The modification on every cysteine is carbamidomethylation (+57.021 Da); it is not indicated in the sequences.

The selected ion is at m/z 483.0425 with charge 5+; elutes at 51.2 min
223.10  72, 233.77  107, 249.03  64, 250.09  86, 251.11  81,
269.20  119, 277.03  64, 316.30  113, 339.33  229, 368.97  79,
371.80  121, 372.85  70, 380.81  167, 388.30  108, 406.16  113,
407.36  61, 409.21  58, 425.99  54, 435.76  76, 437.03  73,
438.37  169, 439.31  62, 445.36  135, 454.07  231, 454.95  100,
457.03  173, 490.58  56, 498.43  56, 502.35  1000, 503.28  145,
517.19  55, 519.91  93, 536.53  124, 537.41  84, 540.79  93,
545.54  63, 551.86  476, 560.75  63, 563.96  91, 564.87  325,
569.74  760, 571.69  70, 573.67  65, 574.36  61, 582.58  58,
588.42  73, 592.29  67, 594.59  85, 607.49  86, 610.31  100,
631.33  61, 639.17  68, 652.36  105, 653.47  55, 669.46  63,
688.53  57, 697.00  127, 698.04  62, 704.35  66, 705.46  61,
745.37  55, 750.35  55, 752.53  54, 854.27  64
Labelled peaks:
- y3, 388.30
- y5, 631.33
- y5++, 316.30
- y6++, 380.81
- y7++, 438.37
- y12+++, 502.35
- y13+++, 540.79
- y14+++, 569.74
- y15+++, 607.49
- b2, 269.20
- b3, 406.16
- b4, 592.29
- b11++, 704.35
- b14+++, 594.59
- b4-H2O, 574.36
Interpretation: [Acetyl]-LLHWISDNRETEDEDQLKK
Chance of being right: 0.85
Modifications: acetylation on the N-terminus
Error: -0.1 ppm
Share of listed intensity explained: 39%
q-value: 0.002
Source protein: Uncharacterized protein (TCDM_06825, V5BFQ6)
Measured neutral mass: 2410.176 Da

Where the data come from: The origin of the sample is Trypanosoma cruzi Dm28c. Recorded for this sample: strain: Dm28c; treatment: pull-down bait TcSub2. Proteolysis: trypsin. Mass spectrometer: LTQ Orbitrap XL ETD. Fragments were measured at unit resolution, so match them within 0.5 m/z.